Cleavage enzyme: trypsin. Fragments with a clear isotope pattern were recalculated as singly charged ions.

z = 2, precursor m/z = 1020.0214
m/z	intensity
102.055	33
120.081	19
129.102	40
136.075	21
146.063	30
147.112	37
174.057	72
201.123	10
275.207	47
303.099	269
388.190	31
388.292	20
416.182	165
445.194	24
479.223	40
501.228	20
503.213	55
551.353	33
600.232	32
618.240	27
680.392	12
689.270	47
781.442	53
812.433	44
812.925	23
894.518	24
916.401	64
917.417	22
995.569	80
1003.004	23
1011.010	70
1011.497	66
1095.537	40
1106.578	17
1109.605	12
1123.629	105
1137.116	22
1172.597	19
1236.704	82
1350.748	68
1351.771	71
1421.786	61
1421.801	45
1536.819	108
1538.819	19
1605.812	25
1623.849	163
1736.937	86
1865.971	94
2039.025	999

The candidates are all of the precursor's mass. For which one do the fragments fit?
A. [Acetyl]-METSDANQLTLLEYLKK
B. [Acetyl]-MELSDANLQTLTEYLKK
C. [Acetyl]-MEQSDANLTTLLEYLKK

Best fit: B
b and y ions matched to peaks: 9 for A, 24 for B and 9 for C.

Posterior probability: 99%
Peaks accounted for: 147.112 (y1) | 275.207 (y2) | 388.292 (y3) | 551.353 (y4) | 680.392 (y5) | 781.442 (y6) | 894.518 (y7) | 995.569 (y8) | 1123.629 (y9) | 1236.704 (y10) | 1350.748 (y11) | 1421.801 (y12) | 1536.819 (y13) | 1623.849 (y14) | 812.433 (y14++) | 1736.937 (y15) | 1865.971 (y16) | 174.057 (b1) | 303.099 (b2) | 416.182 (b3) | 503.213 (b4) | 618.240 (b5) | 689.270 (b6) | 916.401 (b8) | 129.102 (y1-H2O) | 600.232 (b5-H2O) | 146.063 (a1) | 388.190 (a3) | 1011.010 (parent-H2O++) | 1011.497 (parent-NH3++) | 2039.025 (parent) | 201.123 (int LS) | 445.194 (int ELSD) | 102.055 (imm. E) | 136.075 (imm. Y)